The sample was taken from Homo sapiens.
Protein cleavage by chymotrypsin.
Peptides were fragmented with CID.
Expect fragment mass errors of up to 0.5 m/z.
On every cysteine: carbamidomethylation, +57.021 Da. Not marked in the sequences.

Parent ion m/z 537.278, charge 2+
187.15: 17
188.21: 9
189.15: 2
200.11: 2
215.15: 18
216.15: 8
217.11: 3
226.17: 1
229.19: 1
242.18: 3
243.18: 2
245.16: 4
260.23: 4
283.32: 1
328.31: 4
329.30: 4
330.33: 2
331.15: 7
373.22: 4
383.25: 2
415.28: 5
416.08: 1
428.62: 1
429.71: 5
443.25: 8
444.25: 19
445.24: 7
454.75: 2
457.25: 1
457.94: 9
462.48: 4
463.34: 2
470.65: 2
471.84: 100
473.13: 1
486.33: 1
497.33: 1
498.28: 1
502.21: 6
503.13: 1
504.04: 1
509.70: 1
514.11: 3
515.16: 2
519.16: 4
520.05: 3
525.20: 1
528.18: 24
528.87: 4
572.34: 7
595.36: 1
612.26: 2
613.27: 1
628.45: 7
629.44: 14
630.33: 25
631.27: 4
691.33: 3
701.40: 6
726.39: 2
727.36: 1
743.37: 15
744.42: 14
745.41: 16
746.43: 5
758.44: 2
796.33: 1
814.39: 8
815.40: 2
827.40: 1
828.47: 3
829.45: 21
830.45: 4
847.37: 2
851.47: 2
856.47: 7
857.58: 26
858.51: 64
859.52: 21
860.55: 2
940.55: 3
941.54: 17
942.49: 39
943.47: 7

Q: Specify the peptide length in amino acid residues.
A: It contains 10 residues.

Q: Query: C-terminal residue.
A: Leucine or isoleucine (L/I)

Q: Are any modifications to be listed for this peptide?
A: No modification to report.

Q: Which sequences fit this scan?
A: GSVEEQLAQL
ID confidence: 99%
Next best: none

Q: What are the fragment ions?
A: y2-H2O (242.18); y2 (260.23); y3 (331.15); b4 (373.22); y4 (444.25); y4 iso1 (445.24); b5 (502.21); b5 iso1 (503.13); prec-H2O++ (528.18); y5 (572.34); b6-H2O (612.26); b6 (630.33); b6 iso1 (631.27); y6 (701.40); b7 (743.37); b8 (814.39); b8 iso1 (815.40); b9 (942.49); b9 iso1 (943.47)